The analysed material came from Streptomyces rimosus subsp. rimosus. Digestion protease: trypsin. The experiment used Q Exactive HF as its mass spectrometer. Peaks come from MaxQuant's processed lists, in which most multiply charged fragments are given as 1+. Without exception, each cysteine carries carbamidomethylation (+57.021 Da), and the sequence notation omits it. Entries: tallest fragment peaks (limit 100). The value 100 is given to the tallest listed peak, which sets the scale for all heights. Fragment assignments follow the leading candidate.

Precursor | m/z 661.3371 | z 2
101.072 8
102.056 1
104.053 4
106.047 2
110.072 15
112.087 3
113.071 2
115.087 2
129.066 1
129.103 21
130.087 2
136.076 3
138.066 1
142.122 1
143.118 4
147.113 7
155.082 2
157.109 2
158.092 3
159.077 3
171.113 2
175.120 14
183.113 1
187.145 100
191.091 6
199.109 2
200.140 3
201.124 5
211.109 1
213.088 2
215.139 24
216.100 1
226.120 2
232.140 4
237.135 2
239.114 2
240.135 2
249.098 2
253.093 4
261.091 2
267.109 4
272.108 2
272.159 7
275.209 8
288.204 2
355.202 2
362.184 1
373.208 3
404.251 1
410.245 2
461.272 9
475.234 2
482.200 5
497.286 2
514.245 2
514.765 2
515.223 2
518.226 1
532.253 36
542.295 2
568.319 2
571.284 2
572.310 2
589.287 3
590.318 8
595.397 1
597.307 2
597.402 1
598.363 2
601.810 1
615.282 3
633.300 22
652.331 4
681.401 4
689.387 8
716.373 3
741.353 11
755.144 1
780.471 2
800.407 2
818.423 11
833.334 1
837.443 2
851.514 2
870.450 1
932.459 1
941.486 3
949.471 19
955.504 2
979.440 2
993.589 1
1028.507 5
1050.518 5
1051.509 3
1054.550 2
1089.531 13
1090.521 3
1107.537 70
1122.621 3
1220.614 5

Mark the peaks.
147.113  y(1)
275.209  y(2)
404.251  y(3)
461.272  y(4)
590.318  y(5)
689.387  y(6)
818.423  y(7)
949.471  y(8)
475.234  y(8)²⁺
1050.518  y(9)
1107.537  y(10)
1220.614  y(11)
215.139  b(2)
272.159  b(3)
373.208  b(4)
633.300  b(6)
129.103  y(1)-H2O
130.087  y(1)-NH3
572.310  y(5)-H2O
800.407  y(7)-H2O
1089.531  y(10)-H2O
1090.521  y(10)-NH3
601.810  y(11)-H2O²⁺
355.202  b(4)-H2O
615.282  b(6)-H2O
187.145  a(2)
652.331  precursor-H2O²⁺
143.118  int(LG-CO)
159.077  int(GT)
171.113  int(LG)
261.091  int(ME)
102.056  imm(E)
104.053  imm(M)

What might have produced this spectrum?
TLGTMEVEGEKK (confidence 99%)

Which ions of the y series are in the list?
y1, y2, y3, y4, y5, y6, y7, y8, y9, y10 and y11.

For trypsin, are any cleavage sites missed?
Count: 1. Location: after K11.

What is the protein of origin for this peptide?
Secreted protein (SRIMR7_14805, A0ABY3YZE5), residues 286 to 297.